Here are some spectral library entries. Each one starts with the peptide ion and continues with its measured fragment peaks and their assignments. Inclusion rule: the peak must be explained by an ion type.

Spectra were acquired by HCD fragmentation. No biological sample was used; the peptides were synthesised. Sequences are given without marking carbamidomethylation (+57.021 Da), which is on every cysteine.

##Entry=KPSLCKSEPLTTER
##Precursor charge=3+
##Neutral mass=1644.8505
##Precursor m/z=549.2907
| Ion m/z | RA | assignment |
| ---: | ---: | ---: |
| 133.043 | 0.045 | C(cam) immonium |
| 157.097 | 0.019 | b3(2+) |
| 167.082 | 0.022 | PS-H2O internal |
| 175.119 | 0.114 | y1 |
| 183.149 | 0.106 | PL-CO internal |
| 185.092 | 0.051 | PS internal |
| 189.088 | 0.028 | SE-CO internal |
| 208.144 | 0.019 | b2-H2O |
| 209.129 | 0.038 | b2-NH3 |
| 211.144 | 0.062 | PL internal |
| 217.082 | 0.033 | SE internal |
| 226.155 | 0.102 | b2 |
| 274.122 | 0.036 | LC internal |
| 280.166 | 0.051 | PSL-H2O internal |
| 289.133 | 0.111 | CK internal |
| 298.176 | 0.049 | PSL internal |
| 304.162 | 0.025 | y2 |
| 349.695 | 0.068 | y6-H2O(2+) |
| 358.701 | 0.473 | y6(2+) |
| 361.153 | 0.029 | SLC internal |
| 392.213 | 0.040 | b7-H2O(2+) |
| 401.219 | 0.033 | b7(2+) |
| 405.210 | 0.125 | y3 |
| 426.272 | 0.047 | b4 |
| 456.734 | 0.070 | b8-H2O(2+) |
| 458.206 | 0.093 | PSLC internal |
| 465.740 | 0.126 | b8(2+) |
| 488.252 | 0.015 | y4-H2O |
| 506.258 | 0.544 | y4 |
| 514.266 | 0.050 | b9(2+) |
| 530.788 | 0.041 | y9(2+) |
| 543.288 | 0.115 | prec-H2O(3+) |
| 543.619 | 0.244 | prec-NH3(3+) |
| 561.802 | 0.017 | b10-H2O(2+) |
| 562.298 | 0.018 | b10-NH3(2+) |
| 568.294 | 0.017 | b5-H2O |
| 569.279 | 0.027 | b5-NH3 |
| 570.808 | 0.035 | b10(2+) |
| 586.302 | 0.178 | b5 |
| 602.289 | 0.017 | y10-NH3(2+) |
| 610.802 | 0.107 | y10(2+) |
| 619.342 | 0.225 | y5 |
| 667.343 | 0.065 | y11(2+) |
| 673.336 | 0.031 | PSLCKS internal |
| 697.373 | 0.022 | b6-NH3 |
| 698.384 | 0.029 | y6-H2O |
| 699.374 | 0.034 | y6-NH3 |
| 701.854 | 0.041 | y12-H2O(2+) |
| 710.860 | 0.200 | y12(2+) |
| 714.397 | 0.094 | b6 |
| 716.395 | 1.000 | y6 |
| 750.381 | 0.073 | y13-H2O(2+) |
| 759.386 | 0.612 | y13(2+) |
| 801.432 | 0.015 | b7 |
| 827.424 | 0.021 | y7-H2O |
| 845.437 | 0.103 | y7 |
| 912.461 | 0.028 | b8-H2O |
| 914.459 | 0.042 | y8-H2O |
| 930.473 | 0.113 | b8 |
| 932.469 | 0.254 | y8 |
| 1060.567 | 0.068 | y9 |
| 1220.597 | 0.045 | y10 |
Probability correct: 99%

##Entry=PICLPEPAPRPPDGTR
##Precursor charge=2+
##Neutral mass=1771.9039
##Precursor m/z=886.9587
| Ion m/z | RA | assignment |
| ---: | ---: | ---: |
| 158.092 | 0.024 | y1-NH3 |
| 175.119 | 0.159 | y1 |
| 183.148 | 0.073 | a2 |
| 211.144 | 0.062 | b2 |
| 274.123 | 0.037 | IC internal |
| 333.188 | 1.000 | y3 |
| 371.174 | 0.308 | b3 |
| 456.263 | 0.046 | a4 |
| 484.259 | 0.143 | b4 |
| 523.282 | 0.027 | y10-H2O(2+) |
| 532.285 | 0.351 | y10(2+) |
| 588.286 | 0.026 | y11-NH3(2+) |
| 642.326 | 0.158 | y6 |
| 645.335 | 0.125 | y12(2+) |
| 682.360 | 0.040 | a6 |
| 701.868 | 0.039 | y13(2+) |
| 710.352 | 0.118 | b6 |
| 781.889 | 0.149 | y14(2+) |
| 838.438 | 0.040 | y15(2+) |
| 877.950 | 0.474 | prec-H2O(2+) |
| 895.474 | 0.030 | y8 |
| 1045.551 | 0.036 | y10-H2O |
| 1046.534 | 0.117 | y10-NH3 |
| 1063.560 | 0.144 | y10 |
| 1113.574 | 0.025 | b10-H2O |
| 1131.604 | 0.095 | b10 |
| 1272.634 | 0.241 | y12-NH3 |
| 1289.666 | 0.105 | y12 |
| 1385.729 | 0.030 | y13-NH3 |
| 1440.732 | 0.891 | b13 |
| 1545.736 | 0.031 | y14-NH3 |
| 1598.814 | 0.042 | b15 |
Probability correct: 99%

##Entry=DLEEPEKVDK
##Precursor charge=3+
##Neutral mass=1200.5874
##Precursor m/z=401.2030
| Ion m/z | RA | assignment |
| ---: | ---: | ---: |
| 129.102 | 0.108 | y1-H2O |
| 130.086 | 0.041 | y1-NH3 |
| 147.113 | 0.077 | y1 |
| 201.123 | 1.000 | a2 |
| 211.108 | 0.013 | b2-H2O |
| 215.139 | 0.076 | LE-CO internal |
| 227.103 | 0.026 | EP internal |
| 229.118 | 0.130 | b2 |
| 231.097 | 0.148 | EE-CO internal |
| 241.082 | 0.101 | EE-H2O internal |
| 243.134 | 0.070 | LE internal |
| 259.092 | 0.118 | EE internal |
| 262.139 | 0.049 | y2 |
| 349.198 | 0.065 | y6-H2O(2+) |
| 355.198 | 0.031 | PEK internal |
| 358.163 | 0.013 | b3 |
| 358.203 | 0.447 | y6(2+) |
| 361.208 | 0.056 | y3 |
| 362.861 | 0.043 | y9(3+) |
| 413.719 | 0.279 | y7-H2O(2+) |
| 422.724 | 0.034 | y7(2+) |
| 454.266 | 0.027 | PEKV internal |
| 478.239 | 0.695 | y8-H2O(2+) |
| 487.246 | 0.319 | y8(2+) |
| 489.303 | 0.057 | y4 |
| 543.789 | 0.047 | y9(2+) |
| 569.293 | 0.037 | PEKVD internal |
| 618.347 | 0.031 | y5 |
| 697.387 | 0.018 | y6-H2O |
| 715.399 | 0.328 | y6 |
Probability correct: 99%

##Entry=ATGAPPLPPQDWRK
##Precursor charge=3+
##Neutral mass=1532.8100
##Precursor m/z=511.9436
| Ion m/z | RA | assignment |
| ---: | ---: | ---: |
| 129.066 | 0.044 | GA internal |
| 129.102 | 0.091 | y1-H2O |
| 130.086 | 0.026 | y1-NH3 |
| 141.102 | 0.016 | AP-CO internal |
| 145.097 | 0.131 | a2 |
| 147.113 | 0.041 | y1 |
| 155.082 | 0.066 | b2-H2O |
| 159.077 | 0.040 | TG internal |
| 167.118 | 0.014 | PP-CO internal |
| 169.097 | 0.015 | AP internal |
| 173.092 | 0.123 | b2 |
| 183.149 | 0.053 | PL-CO internal |
| 195.113 | 0.043 | PP internal |
| 211.144 | 0.047 | PL internal |
| 212.103 | 0.309 | b3-H2O |
| 226.118 | 0.024 | PQ internal |
| 230.114 | 0.136 | b3 |
| 273.156 | 0.100 | a4 |
| 283.140 | 0.025 | b4-H2O |
| 301.151 | 0.076 | b4 |
| 308.197 | 0.173 | PPL internal |
| 323.171 | 0.021 | PPQ internal |
| 380.193 | 0.016 | b5-H2O |
| 398.201 | 0.020 | b5 |
| 405.251 | 0.038 | PPLP internal |
| 415.219 | 0.068 | y6(2+) |
| 436.255 | 0.026 | LPPQ internal |
| 438.199 | 0.062 | PPQD internal |
| 454.743 | 0.015 | y7-H2O(2+) |
| 455.233 | 0.020 | y7-NH3(2+) |
| 463.746 | 0.571 | y7(2+) |
| 477.248 | 0.014 | b6-H2O |
| 489.294 | 0.260 | y3 |
| 520.290 | 0.028 | y8(2+) |
| 568.814 | 0.094 | y9(2+) |
| 580.343 | 0.012 | a7 |
| 590.331 | 0.042 | b7-H2O |
| 604.319 | 0.031 | y4 |
| 608.339 | 0.055 | b7 |
| 617.341 | 1.000 | y10(2+) |
| 681.375 | 0.020 | y12(2+) |
| 732.381 | 0.024 | y5 |
| 829.432 | 0.145 | y6 |
| 908.466 | 0.014 | y7-H2O |
| 909.451 | 0.016 | y7-NH3 |
| 926.485 | 0.370 | y7 |
| 1039.572 | 0.038 | y8 |
| 1136.626 | 0.104 | y9 |
Probability correct: 99%